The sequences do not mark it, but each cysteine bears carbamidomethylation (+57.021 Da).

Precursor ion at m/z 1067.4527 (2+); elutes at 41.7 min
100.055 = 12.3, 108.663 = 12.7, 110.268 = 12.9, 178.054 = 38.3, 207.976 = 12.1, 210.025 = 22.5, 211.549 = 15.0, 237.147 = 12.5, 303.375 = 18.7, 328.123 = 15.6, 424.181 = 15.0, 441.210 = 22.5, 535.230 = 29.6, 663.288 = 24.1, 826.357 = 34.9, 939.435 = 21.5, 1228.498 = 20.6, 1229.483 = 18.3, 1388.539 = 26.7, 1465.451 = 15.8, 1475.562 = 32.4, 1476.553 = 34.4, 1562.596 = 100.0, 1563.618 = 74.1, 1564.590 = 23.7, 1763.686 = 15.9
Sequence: IGSNSISSCCELYQCAER, good, 90%
Modified residues: only the fixed ones | Elemental formula: C84H136N26O33S3 | Matched intensity: 51% | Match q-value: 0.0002 | Observed mass: 2132.891 Da
Fragment ions: 441.210: b5-H2O | 535.230: y4 | 663.288: y5 | 826.357: y6 | 939.435: y7 | 1228.498: y9 | 1388.539: y10 | 1475.562: y11 | 1476.553: y11 M+1 | 1562.596: y12

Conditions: Digestion: trypsin. Instrument: Q Exactive; fragmentation: HCD.